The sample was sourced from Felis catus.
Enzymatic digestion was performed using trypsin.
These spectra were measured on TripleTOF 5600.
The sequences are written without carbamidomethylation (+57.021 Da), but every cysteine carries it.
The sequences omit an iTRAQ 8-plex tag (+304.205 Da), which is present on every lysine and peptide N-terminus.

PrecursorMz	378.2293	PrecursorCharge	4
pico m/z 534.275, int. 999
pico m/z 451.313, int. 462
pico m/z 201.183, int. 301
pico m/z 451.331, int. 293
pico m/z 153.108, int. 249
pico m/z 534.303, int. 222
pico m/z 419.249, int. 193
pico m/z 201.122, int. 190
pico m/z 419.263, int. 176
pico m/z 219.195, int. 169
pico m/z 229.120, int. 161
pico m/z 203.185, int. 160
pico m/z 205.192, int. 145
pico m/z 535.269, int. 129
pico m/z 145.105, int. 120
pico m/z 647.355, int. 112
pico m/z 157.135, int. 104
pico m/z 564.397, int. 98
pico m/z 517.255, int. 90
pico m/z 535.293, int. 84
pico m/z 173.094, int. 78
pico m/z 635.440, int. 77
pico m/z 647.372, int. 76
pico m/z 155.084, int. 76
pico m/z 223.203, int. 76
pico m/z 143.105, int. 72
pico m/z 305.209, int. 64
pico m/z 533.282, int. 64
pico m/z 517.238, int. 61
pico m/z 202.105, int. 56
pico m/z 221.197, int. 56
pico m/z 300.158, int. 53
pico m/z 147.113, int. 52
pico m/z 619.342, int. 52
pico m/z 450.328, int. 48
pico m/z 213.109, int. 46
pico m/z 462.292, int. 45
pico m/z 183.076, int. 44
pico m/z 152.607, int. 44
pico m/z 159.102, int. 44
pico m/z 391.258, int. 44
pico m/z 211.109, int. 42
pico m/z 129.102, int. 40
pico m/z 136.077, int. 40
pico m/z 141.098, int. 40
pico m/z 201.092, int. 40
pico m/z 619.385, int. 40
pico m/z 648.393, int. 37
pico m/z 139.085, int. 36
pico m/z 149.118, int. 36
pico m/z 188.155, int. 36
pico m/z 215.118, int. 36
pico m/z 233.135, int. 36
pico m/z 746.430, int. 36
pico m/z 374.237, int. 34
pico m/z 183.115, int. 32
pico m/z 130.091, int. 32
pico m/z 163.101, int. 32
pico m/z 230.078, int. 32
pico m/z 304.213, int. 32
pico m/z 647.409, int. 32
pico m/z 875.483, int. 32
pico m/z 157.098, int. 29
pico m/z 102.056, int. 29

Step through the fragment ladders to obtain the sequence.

Precursor: m/z 378.2293; charge: 4+; neutral mass: 1508.888 Da.

The y-ion series, read from the C-terminus, with a start of 19.018 (water plus a proton):
y1 451.313: +432.295 = K(+304.21)
y2 564.397: +113.084 = L/I
y3 635.440: +71.043 = A
Mass difference, last y ion to MH+: 874.46 = residues left unassigned

From a start of one proton (1.007), the b ions read from the N-terminal end:
b1 419.249: +418.242 = N with the terminal +304.21
b2 534.275: +115.026 = D
b3 647.372: +113.097 = L/I
b4 746.430: +99.058 = V
b5 875.483: +129.053 = E
End of the b ladder to MH+ - H2O: 616.40 = residues left unassigned

The matched peptide reads NDLVEALK and has a calculated mass of 1508.902 Da. The steps do not tell L from I, so the letters chosen there are not shown by the ladders.

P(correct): 0.99
Peak identities: y1 (451.313), y2 (564.397), y3 (635.440), b1 (419.249), b2 (534.275), b3 (647.372), b4 (746.430), b5 (875.483), y4-NH3 2+ (374.237), b2-NH3 (517.255), a1 (391.258), intact tag (305.209)